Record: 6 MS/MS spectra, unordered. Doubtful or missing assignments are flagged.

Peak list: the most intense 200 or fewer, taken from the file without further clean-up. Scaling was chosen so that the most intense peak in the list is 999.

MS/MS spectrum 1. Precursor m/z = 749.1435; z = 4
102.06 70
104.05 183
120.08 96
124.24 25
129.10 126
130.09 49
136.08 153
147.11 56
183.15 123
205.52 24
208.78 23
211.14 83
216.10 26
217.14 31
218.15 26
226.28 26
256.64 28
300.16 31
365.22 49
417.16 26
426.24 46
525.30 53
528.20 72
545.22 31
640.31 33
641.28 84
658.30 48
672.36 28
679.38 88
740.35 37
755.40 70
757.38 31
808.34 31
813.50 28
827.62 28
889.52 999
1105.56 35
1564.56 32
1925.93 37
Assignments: y1 147.11, y2 218.15, y3 365.22, y6 679.38, y8 889.52, b5 545.22, b6 658.30, b7 757.38, y1-H2O 129.10, y1-NH3 130.09, b5-NH3 528.20, b6-H2O 640.31, b6-NH3 641.28, b7-NH3 740.35, internal PL-CO 183.15, internal PL 211.14, internal SQ 216.10, internal DAI 300.16, internal TEDA 417.16, internal PLSQ 426.24, internal PLSQV 525.30, E immonium 102.06, M immonium 104.05, F immonium 120.08, Y immonium 136.08
Candidate: QTEDAIVYSVKPLTDAEMLPLSQVFAK (confidence 0.90)

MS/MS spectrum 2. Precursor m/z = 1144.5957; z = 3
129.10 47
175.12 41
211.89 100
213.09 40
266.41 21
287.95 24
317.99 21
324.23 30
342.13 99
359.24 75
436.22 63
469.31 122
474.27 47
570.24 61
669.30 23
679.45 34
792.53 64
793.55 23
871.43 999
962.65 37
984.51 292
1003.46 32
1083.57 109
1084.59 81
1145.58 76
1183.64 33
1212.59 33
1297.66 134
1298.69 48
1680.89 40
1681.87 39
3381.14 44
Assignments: y1 175.12, y3 359.24, y4 474.27, y8 871.43, y8++ 436.22, y9 984.51, y10 1083.57, y12 1297.66, b4 469.31, b6 679.45, b7 792.53, b9 962.65, b15 1680.89, internal DP 213.09, internal IPI 324.23, internal PDE 342.13, internal PDEID 570.24
Candidate: KLNIPIIGIVDTNC[+71.0371]DPDEIDVVIPANDDAIR (confidence 0.90)

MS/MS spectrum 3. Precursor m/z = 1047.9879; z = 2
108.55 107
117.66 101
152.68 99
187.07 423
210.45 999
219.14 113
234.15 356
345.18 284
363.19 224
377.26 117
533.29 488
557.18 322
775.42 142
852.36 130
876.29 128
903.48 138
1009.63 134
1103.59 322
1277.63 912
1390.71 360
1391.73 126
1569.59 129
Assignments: y2 234.15, y3 363.19, y5 533.29, y7 775.42, y8 903.48, y10 1103.59, y11 1277.63, y12 1390.71, b2 187.07, y3-H2O 345.18, b6-NH3 557.18, y12 M+1 1391.73
Candidate: GEESNGMIC[+71.0371]SLQELGIESK (confidence 0.90)

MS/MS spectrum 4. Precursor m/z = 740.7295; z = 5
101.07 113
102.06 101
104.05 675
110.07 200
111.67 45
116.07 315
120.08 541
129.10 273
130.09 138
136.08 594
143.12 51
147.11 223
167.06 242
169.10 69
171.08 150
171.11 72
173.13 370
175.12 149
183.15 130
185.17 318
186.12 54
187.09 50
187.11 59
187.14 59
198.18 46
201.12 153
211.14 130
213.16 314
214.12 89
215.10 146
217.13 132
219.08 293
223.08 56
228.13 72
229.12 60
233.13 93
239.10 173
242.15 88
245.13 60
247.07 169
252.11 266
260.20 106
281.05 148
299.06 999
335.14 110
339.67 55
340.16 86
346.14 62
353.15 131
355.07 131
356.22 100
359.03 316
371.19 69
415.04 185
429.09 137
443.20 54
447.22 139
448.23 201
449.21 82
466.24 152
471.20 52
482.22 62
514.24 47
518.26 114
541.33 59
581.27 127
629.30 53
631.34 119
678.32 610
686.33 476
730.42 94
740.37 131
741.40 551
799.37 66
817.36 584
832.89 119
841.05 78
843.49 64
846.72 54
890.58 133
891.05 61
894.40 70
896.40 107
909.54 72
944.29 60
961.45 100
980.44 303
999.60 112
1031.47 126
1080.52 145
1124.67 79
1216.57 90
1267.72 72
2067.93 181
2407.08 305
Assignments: y1 175.12, y4 581.27, y5 678.32, y5++ 339.67, y8 980.44, y10 1216.57, y16 2067.93, y20+++ 846.72, b2 252.11, b3 353.15, b4 466.24, b5 629.30, b6 686.33, b7 817.36, b9 1031.47, y8-NH3++ 482.22, b3-H2O 335.14, b4-H2O 448.23, b4-NH3 449.21, b7-H2O 799.37, internal MVD 346.14, internal M(ox)SHV 471.20, Q immonium 101.07, E immonium 102.06, M immonium 104.05, H immonium 110.07, F immonium 120.08, Y immonium 136.08
Candidate: NHTIYGMVDMM(ox)SHVFEQYFHHVSNTPYQDR (confidence 0.50); else NHTIYGMVDM(ox)MSHVFEQYFHHVSNTPYQDR (confidence 0.45)
Localization is not certain.

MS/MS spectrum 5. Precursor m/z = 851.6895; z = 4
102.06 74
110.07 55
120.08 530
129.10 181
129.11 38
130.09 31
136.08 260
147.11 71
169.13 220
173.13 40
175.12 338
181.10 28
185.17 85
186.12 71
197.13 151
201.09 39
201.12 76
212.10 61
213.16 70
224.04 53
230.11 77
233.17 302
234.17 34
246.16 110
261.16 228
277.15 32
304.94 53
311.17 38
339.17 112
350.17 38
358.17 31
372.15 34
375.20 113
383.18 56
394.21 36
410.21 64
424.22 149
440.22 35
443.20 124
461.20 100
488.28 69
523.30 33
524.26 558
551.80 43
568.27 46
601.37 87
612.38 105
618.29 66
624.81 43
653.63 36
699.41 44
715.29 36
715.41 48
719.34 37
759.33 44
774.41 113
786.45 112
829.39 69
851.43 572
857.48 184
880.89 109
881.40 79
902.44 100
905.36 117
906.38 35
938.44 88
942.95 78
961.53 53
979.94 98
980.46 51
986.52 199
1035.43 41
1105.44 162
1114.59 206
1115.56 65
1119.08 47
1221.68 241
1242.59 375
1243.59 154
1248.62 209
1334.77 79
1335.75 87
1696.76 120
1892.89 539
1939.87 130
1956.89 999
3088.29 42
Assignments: y1 175.12, y4 524.26, y7 902.44, y10 1242.59, y12++ 759.33, y14++ 880.89, y16 1956.89, y21++ 1248.62, b2 261.16, b3 424.22, b4 523.30, b11 1221.68, b12 1334.77, y14-CH4SO 1696.76, y16-CH4SO 1892.89, y16-NH3 1939.87, b13-H2O++ 715.41, a2 233.17, internal PV-CO 169.13, internal SL-CO 173.13, internal GK 186.12, internal PV 197.13, internal EA 201.09, internal SL 201.12, internal PN 212.10, internal IY 277.15, internal PVN 311.17, internal YVS 350.17, internal NEQ 372.15, internal PVNE 440.22, internal PNESYK 719.34, E immonium 102.06, H immonium 110.07, F immonium 120.08, R immonium 129.11, Y immonium 136.08, a2 M+1 234.17, y14++ M+1 881.40, y10 M+1 1243.59
Candidate: FIYVSLGKIEALLPVNEQM(ox)PNESYKPHDR (confidence 0.90)

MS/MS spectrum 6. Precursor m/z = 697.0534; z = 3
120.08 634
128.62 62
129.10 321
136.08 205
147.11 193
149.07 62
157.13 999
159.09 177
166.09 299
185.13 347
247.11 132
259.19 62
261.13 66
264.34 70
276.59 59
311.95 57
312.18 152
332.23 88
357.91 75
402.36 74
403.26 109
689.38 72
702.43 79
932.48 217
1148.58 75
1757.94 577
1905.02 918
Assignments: y1 147.11, y3 332.23, y4 403.26, y6 702.43, y17 1905.02, b2 185.13, b16 1757.94, y1-H2O 129.10, a2 157.13, F immonium 120.08, W immonium 159.09
Candidate: ALFGVDRLDTGEIWIAGKK (confidence 0.90)

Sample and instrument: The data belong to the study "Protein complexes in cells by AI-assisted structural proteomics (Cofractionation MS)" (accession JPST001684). Sampled organism(s): Bacillus subtilis subsp. subtilis str. 168. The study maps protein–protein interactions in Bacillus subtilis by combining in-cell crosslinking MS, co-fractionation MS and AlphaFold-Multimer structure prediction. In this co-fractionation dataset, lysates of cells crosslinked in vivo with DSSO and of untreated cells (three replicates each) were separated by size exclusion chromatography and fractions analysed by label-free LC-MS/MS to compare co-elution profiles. For digestion, trypsin was used. Mass spectrometer: Q Exactive.